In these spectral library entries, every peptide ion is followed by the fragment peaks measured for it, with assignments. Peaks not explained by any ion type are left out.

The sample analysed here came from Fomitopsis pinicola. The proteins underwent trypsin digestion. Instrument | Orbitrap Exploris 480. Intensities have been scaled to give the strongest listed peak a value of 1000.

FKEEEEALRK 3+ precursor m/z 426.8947
```
(120.08 475) "immonium F",
(129.10 1000) "y1-H2O",
(130.09 236) "y1-NH3",
(147.11 413) "y1",
(244.17 69) "y4++",
(259.15 35) "b2-NH3",
(303.22 40) "y2",
(416.29 138) "y3",
(487.34 96) "y4",
(493.25 56) "y8-H2O++",
(493.75 64) "y8-NH3++",
(502.26 56) "y8++",
(566.30 201) "y9++",
(616.38 63) "y5",
(745.42 50) "y6",
(1003.52 48) "y8"
```
ID confidence: very strong, 99%

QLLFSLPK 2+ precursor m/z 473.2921
```
(120.08 411) "immonium F",
(129.10 272) "y1-H2O",
(147.11 158) "y1",
(214.15 309) "a2",
(224.14 149) "b2-H2O",
(225.12 79) "b2-NH3",
(226.16 184) "y2-H2O",
(244.17 1000) "y2",
(337.22 121) "b3-H2O",
(357.25 65) "y3",
(444.28 272) "y4",
(464.29 300) "precursor-H2O++",
(484.29 59) "b4-H2O",
(571.33 116) "b5-H2O",
(591.35 288) "y5",
(704.43 254) "y6"
```
ID confidence: very strong, 99%